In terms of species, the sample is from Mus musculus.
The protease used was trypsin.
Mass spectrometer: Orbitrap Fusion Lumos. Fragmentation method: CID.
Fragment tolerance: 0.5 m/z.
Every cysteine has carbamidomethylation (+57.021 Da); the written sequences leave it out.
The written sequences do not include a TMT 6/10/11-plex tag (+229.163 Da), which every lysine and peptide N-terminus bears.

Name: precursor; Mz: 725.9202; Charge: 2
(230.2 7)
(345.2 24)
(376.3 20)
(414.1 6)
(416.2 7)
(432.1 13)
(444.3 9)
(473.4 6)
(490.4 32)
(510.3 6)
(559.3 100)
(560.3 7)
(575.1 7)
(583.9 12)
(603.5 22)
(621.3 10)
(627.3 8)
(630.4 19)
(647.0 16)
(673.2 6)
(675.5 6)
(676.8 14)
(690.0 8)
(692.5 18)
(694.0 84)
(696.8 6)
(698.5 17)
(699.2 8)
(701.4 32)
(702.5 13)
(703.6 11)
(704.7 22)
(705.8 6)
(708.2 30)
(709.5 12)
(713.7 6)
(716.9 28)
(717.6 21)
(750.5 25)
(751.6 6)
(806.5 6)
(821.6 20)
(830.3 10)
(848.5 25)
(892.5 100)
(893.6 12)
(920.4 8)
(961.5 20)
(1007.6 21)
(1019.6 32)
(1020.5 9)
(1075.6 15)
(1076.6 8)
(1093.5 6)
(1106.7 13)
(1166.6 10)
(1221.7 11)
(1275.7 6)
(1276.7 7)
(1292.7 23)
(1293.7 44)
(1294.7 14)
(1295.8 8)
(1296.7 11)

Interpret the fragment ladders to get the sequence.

The precursor has m/z 725.9202 and charge 2+, which gives a neutral mass of 1449.826 Da.

Reading from the C-terminal end, the y series starts at water plus a proton (19.018):
y1 376.3: +357.3 = K(+229.16)
y2 490.4: +114.1 = N
y3 603.5: +113.1 = L/I
y4 750.5: +147.0 = F
y5 821.6: +71.1 = A
y6 892.5: +70.9 = A
y7 1007.6: +115.1 = D
y8 1106.7: +99.1 = V
Whole peptide (MH+) minus the last y ion: 344.1 = D with the terminal +229.16

b ladder as read from the N-terminus, with a proton (1.007) as the base:
b1 345.2: +344.2 = D with the terminal +229.16
b2 444.3: +99.1 = V
b3 559.3: +115.0 = D
b4 630.4: +71.1 = A
b5 701.4: +71.0 = A
b6 848.5: +147.1 = F
b7 961.5: +113.0 = L/I
b8 1075.6: +114.1 = N
From the last b ion to the whole peptide (MH+, less water): 357.2 = K(+229.16)

So the match is DVDAAFLNK, and its mass works out to 1449.823 Da. The ladders do not distinguish L from I.

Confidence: 99%
Fragment assignments:
559.3: b3
892.5: y6
701.4: b5
490.4: y2
716.9: precursor-H2O++
750.5: y4
848.5: b6
345.2: b1
603.5: y3
1007.6: y7
961.5: b7
376.3: y1
821.6: y5
630.4: b4
1075.6: b8
702.5: b5 isotope
1106.7: y8
893.6: y6 isotope
830.3: b6-H2O
444.3: b2
1076.6: b8 isotope
416.2: a2
560.3: b3 isotope
473.4: y2-NH3
751.6: y4 isotope